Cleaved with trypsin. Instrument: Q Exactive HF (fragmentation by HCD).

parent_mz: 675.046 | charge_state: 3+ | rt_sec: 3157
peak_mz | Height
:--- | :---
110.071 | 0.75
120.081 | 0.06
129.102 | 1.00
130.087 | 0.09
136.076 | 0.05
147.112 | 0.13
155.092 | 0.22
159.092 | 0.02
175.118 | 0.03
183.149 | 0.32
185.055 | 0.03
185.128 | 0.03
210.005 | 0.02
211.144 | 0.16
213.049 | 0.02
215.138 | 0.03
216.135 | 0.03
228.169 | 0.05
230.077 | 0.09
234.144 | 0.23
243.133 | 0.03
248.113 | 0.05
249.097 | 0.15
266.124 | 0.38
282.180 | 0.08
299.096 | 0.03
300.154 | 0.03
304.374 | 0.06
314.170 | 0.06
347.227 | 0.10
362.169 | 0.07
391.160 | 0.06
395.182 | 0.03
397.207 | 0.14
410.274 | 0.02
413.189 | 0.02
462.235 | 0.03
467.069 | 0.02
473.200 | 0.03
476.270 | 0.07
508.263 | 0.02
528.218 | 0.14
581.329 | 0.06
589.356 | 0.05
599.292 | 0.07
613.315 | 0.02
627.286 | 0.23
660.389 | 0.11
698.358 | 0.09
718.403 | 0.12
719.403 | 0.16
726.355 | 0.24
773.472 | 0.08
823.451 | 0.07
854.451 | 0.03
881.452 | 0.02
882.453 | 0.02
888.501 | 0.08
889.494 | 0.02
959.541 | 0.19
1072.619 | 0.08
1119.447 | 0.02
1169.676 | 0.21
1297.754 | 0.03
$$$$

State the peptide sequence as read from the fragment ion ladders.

The neutral mass of the precursor (m/z 675.046, 3+) is 2022.116 Da.

Reading the y ions from the C-terminus, with water plus a proton (19.018) as the start:
y1 147.112: +128.094 = K
y2 234.144: +87.032 = S
y3 347.227: +113.083 = L/I
y4 476.270: +129.043 = E
y5 589.356: +113.086 = L/I
y6 660.389: +71.033 = A
y7 773.472: +113.083 = L/I
y8 888.501: +115.029 = D
y9 959.541: +71.040 = A
y10 1072.619: +113.078 = L/I
y11 1169.676: +97.057 = P
Step from the final y ion to the whole peptide (MH+): 853.45 = a gap that this step does not resolve

Beginning at a proton (1.007), read the b ions from the N-terminus:
b2 266.124: +265.117 = tentatively H + Q, order unknown
b3 413.189: +147.065 = F
b4 528.218: +115.029 = D
b5 627.286: +99.068 = V
b6 726.355: +99.069 = V
b7 854.451: +128.096 = K

That gives [gap 265.117]FDVVKPLADLALELSK; these steps do not settle the rest. L = Leu or Ile.

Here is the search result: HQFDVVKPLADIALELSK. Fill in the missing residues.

The gap of 265.117 is HQ, calculated 265.117.
The peptide's calculated mass is 2022.115 Da.

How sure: very high
Interpreted peaks: y1 147.112, y2 234.144, y3 347.227, y4 476.270, y5 589.356, y6 660.389, y7 773.472, y8 888.501, y9 959.541, y10 1072.619, y11 1169.676, b2 266.124, b3 413.189, b4 528.218, b5 627.286, b6 726.355, b7 854.451, y1-H2O 129.102, y1-NH3 130.087, y2-H2O 216.135, b2-H2O 248.113, b2-NH3 249.097, b3-H2O 395.182, a5 599.292, a6 698.358, internal PL-CO 183.149, internal LA 185.128, internal PL 211.144, internal LE-CO 215.138, internal VK 228.169, internal LE 243.133, internal PLA 282.180, internal LAD 300.154, internal DVV 314.170, internal FDV 362.169, internal QFD 391.160, internal PLAD 397.207, internal KPLA 410.274, internal PLADIA 581.329, Imm-H 110.071, Imm-F 120.081